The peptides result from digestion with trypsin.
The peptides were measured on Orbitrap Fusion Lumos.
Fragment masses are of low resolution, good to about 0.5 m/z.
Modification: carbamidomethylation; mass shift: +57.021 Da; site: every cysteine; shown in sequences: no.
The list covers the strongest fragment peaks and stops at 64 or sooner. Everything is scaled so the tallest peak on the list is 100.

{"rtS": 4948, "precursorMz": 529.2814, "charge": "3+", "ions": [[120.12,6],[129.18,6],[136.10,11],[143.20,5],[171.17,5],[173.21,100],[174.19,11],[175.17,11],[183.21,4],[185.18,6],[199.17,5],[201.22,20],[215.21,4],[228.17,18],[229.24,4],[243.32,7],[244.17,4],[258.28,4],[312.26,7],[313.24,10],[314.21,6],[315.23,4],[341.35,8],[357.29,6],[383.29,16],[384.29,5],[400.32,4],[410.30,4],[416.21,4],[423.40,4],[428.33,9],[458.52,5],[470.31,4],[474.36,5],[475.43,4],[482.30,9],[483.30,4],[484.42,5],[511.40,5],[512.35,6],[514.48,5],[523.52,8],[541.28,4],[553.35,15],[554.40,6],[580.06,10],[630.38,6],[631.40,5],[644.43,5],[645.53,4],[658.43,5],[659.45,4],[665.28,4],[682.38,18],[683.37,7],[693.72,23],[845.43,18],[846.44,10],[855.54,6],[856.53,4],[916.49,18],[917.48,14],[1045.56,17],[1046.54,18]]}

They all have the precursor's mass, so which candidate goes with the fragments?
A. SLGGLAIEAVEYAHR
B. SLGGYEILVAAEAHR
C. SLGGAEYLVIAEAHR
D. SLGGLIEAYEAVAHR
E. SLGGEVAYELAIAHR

Result: D, SLGGLIEAYEAVAHR.

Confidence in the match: secure, 99%
Explained peaks: 136.10 imm. Y, 173.21 a_2, 175.17 y_1, 201.22 b_2, 258.28 b_3, 312.26 y_2, 383.29 y_3, 384.29 y_3+i, 400.32 a_5, 410.30 b_5-H2O, 423.40 y_7²⁺, 428.33 b_5, 482.30 y_4, 541.28 b_6, 553.35 y_5, 554.40 y_5+i, 580.06 y_10²⁺, 682.38 y_6, 683.37 y_6+i, 693.72 y_13²⁺, 845.43 y_7, 846.44 y_7+i, 916.49 y_8, 1045.56 y_9